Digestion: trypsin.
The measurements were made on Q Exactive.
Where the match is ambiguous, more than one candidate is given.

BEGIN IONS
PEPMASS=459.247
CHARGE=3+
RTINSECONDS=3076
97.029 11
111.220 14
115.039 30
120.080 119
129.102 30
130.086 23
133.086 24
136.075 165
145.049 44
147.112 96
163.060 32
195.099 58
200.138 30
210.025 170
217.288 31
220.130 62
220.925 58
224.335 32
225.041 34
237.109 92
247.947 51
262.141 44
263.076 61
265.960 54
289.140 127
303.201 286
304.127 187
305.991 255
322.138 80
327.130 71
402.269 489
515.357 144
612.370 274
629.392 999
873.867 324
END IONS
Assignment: SSFYYVNLVGVK (99%)
Mods: none
Molecular formula: C66H98N14O18
Intensity explained: 64%
Cleavages seen: 6 of 11
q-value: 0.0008
Precursor neutral mass: 1374.719 Da
Residues the ladder does not order: S1-F3, Y4-V6, G10-V11
Fragment ions: 147.112: y(1), 303.201: y(3), 402.269: y(4), 515.357: y(5), 629.392: y(6), 322.138: b(3), 129.102: y(1)-H2O, 130.086: y(1)-NH3, 612.370: y(6)-NH3, 304.127: b(3)-H2O, 327.130: internal-YY, 120.080: F immonium, 136.075: Y immonium